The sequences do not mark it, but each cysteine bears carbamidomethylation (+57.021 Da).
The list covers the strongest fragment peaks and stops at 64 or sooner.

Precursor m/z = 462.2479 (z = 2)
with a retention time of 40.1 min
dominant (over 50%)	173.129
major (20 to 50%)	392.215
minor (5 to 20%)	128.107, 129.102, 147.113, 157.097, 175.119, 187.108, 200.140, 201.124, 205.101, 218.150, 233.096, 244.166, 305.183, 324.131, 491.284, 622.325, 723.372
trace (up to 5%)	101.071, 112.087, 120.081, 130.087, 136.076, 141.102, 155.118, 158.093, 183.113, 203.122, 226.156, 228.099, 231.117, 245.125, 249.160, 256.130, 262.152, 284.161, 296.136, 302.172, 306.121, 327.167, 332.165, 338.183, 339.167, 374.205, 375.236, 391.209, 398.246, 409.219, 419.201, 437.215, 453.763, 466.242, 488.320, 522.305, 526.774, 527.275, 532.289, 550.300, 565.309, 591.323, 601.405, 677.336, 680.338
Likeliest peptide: SITMVSSAK
P(correct): 99%
Next best: none close
Modified residues: none; Monoisotopic mass: 922.4794 Da; Precursor error: +2.0 ppm; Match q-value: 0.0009; Source protein: Large ribosomal subunit protein uL5 (rplE, Q8RIG8); Position in protein: 157-165; Protein's organism: Fusobacterium nucleatum; Peptide ends: one end was not made by the enzyme
Assigned peaks: 129.10 (y(1)-H2O) | 130.09 (y(1)-NH3) | 147.11 (y(1)) | 173.13 (a(2)) | 183.11 (b(2)-H2O) | 187.11 (int. VS) | 200.14 (y(2)-H2O) | 201.12 (b(2)) | 203.12 (int. MV-CO) | 205.10 (int. TM-CO) | 218.15 (y(2)) | 231.12 (int. MV) | 233.10 (int. TM) | 284.16 (b(3)-H2O) | 302.17 (b(3)) | 305.18 (y(3)) | 332.17 (int. TMV) | 374.21 (y(4)-H2O) | 392.22 (y(4)) | 491.28 (y(5)) | 622.33 (y(6)) | 723.37 (y(7))

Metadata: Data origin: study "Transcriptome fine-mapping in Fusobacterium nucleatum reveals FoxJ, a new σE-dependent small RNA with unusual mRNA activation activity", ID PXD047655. Species of origin: Fusobacterium nucleatum subsp. nucleatum ATCC 23726. Sample conditions: strain: ATCC 23726; material: cells; genome: NZ_CP028109.1. Protein digestion was performed with trypsin. Mass spectrometer Orbitrap Fusion, fragmentation HCD.